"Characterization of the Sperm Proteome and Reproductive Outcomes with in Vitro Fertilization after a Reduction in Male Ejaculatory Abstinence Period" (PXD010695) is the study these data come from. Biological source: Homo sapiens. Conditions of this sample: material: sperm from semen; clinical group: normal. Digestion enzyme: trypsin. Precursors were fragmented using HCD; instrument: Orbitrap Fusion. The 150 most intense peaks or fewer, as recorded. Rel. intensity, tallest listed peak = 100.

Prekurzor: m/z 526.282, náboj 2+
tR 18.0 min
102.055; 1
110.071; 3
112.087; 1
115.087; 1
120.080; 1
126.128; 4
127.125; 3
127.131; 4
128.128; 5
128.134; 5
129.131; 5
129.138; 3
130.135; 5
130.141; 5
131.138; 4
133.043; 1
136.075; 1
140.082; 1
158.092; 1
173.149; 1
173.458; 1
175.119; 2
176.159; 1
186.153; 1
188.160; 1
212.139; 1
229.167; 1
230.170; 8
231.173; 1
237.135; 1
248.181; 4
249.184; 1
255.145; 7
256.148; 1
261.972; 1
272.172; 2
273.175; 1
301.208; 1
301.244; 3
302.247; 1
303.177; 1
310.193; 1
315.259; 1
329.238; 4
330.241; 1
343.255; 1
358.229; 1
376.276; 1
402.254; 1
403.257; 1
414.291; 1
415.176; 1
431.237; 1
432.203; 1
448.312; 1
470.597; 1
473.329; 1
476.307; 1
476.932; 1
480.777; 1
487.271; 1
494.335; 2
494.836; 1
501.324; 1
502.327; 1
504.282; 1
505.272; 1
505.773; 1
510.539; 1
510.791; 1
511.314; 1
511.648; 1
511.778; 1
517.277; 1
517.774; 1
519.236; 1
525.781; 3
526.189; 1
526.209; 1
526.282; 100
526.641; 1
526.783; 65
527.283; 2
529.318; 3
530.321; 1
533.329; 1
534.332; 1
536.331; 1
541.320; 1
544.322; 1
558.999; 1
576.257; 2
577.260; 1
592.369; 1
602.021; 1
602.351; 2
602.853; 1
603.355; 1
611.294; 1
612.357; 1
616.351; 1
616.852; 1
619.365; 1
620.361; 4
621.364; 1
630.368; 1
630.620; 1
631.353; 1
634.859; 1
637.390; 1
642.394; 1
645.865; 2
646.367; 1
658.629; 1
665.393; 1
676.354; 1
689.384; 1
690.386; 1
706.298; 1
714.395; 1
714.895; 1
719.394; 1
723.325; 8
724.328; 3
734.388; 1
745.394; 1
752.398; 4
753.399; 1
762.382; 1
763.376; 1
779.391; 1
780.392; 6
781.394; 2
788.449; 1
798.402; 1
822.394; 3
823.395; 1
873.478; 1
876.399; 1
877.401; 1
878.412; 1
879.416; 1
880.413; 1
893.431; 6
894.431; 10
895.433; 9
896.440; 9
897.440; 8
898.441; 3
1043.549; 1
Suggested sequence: (+229.16)-VFGSC(+57.02)PR
Conf.: 0.99
Formula: C43[13C]4H75N12[15N]O12S
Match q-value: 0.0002
Observed mass: 1050.549 Da
Peak annotations:
- parent++, 526.282
- parent++ iso1, 526.783
- y6, 723.325
- cleaved tag, 230.170
- y2-NH3, 255.145
- b5, 780.392
- reporter ion, 130.135
- reporter ion, 130.141
- reporter ion, 129.131
- reporter ion, 128.128
- reporter ion, 128.134
- reporter ion, 131.138
- b1, 329.238
- reporter ion, 127.131
- reporter ion, 126.128
- b4, 620.361
- a5, 752.398
- reporter ion, 129.138
- reporter ion, 127.125
- y6 iso1, 724.328
- a1, 301.244
- y2, 272.172
- parent++ iso2, 527.283
- y1, 175.119
- b5 iso1, 781.394
- y5, 576.257
- b4-H2O, 602.351
- b3, 533.329
- a5 iso1, 753.399
- Imm-C(cam), 133.043
- b2, 476.307
- b4 iso1, 621.364
- b5-H2O, 762.382
- y1-NH3, 158.092
- parent-H2O++, 517.277
- y3-NH3, 415.176
- Imm-R-NH3, 112.087
- parent-H2O++ iso1, 517.774
- a4, 592.369
- y6-NH3, 706.298
- y2-NH3 iso1, 256.148
- cleaved tag iso1, 231.173
- y5 iso1, 577.260
- b1 iso1, 330.241
- b3 iso1, 534.332
- a1 iso1, 302.247
- y2 iso1, 273.175
- y4, 519.236
- a2, 448.312
- b4-H2O iso1, 603.355
- Imm-F, 120.080
- y3, 432.203